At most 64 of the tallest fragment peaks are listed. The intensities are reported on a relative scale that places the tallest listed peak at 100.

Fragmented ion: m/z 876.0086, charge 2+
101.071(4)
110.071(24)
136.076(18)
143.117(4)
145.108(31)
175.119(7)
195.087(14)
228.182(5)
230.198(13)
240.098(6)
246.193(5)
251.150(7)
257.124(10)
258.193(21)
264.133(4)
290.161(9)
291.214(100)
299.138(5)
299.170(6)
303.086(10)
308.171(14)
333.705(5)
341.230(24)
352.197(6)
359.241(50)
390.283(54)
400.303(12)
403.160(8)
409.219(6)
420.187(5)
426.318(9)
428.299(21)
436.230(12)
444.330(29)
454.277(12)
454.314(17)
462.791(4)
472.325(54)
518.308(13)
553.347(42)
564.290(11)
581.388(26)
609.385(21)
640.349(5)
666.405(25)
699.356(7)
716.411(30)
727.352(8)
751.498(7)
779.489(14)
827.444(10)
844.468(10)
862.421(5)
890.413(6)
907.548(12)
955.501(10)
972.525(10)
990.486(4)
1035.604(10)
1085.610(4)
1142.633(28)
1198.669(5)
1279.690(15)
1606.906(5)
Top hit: (itraq4)-LTLHGLQQYYVK(itraq4) (99%)
Mods: an iTRAQ 4-plex tag on the N-terminus and an iTRAQ 4-plex tag on K12; Calculated monoisotopic mass: 1750.0021 Da; Backbone bonds with an ion: 11 of 11; Precursor neutral mass: 1750.003 Da; Residues the ladder does not order: none
Peak assignments:
| m/z | ion |
|---|---|
| 101.071 | Q immonium |
| 110.071 | H immonium |
| 136.076 | Y immonium |
| 145.108 | tag ion |
| 195.087 | internal HG |
| 230.198 | a1 |
| 251.150 | internal LH |
| 257.124 | internal QQ |
| 258.193 | b1 |
| 291.214 | y1 |
| 299.170 | internal GLQ |
| 308.171 | internal LHG |
| 341.230 | b2-H2O |
| 352.197 | internal TLH |
| 359.241 | b2 |
| 390.283 | y2 |
| 409.219 | internal TLHG |
| 420.187 | internal QQY |
| 436.230 | internal HGLQ |
| 444.330 | a3 |
| 454.277 | b7++ |
| 454.314 | b3-H2O |
| 472.325 | b3 |
| 518.308 | b8++ |
| 553.347 | y3 |
| 581.388 | a4 |
| 609.385 | b4 |
| 640.349 | y9++ |
| 666.405 | b5 |
| 716.411 | y4 |
| 751.498 | a6 |
| 779.489 | b6 |
| 827.444 | y5-NH3 |
| 844.468 | y5 |
| 907.548 | b7 |
| 955.501 | y6-NH3 |
| 972.525 | y6 |
| 1035.604 | b8 |
| 1085.610 | y7 |
| 1142.633 | y8 |
| 1198.669 | b9 |
| 1279.690 | y9 |

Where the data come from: Species sampled: Mus musculus. Enzyme used for proteolysis: trypsin. The instrument was Q Exactive.